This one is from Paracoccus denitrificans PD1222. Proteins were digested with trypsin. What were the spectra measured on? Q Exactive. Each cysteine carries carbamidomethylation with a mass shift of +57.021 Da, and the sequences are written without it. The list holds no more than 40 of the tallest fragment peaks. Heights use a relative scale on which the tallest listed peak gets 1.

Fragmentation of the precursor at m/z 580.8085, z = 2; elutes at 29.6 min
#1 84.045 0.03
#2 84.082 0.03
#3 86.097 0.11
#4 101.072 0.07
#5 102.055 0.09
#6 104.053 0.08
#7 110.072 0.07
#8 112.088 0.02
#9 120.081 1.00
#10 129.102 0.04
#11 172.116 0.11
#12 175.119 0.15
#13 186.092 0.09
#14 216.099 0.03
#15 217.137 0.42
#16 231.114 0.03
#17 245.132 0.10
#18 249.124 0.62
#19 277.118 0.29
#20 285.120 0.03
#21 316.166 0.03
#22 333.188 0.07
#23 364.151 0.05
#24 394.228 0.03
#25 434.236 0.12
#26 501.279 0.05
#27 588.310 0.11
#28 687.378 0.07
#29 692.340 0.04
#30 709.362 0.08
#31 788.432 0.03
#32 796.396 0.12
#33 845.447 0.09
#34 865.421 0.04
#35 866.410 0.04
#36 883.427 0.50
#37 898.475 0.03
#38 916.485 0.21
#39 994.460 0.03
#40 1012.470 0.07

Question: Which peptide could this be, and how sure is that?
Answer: MIAGTVSPTAGR [very strong]

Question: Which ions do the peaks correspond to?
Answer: immonium L/I = 86.097 | immonium M = 104.053 | immonium R-NH3 = 112.088 | y1 = 175.119 | a2 = 217.137 | b2 = 245.132 | b3 = 316.166 | y5 = 501.279 | y6 = 588.310 | y7 = 687.378 | y8 = 788.432 | y9 = 845.447 | y10-H2O = 898.475 | y10 = 916.485
Another precursor seems to contribute: FESSQFTSAR, 2+, precursor 580.27. Ions: b2 = 277.118 | y3 = 333.188 | b3 = 364.151 | y4 = 434.236 | y6 = 709.362 | y7 = 796.396 | y8 = 883.427 | y9 = 1012.470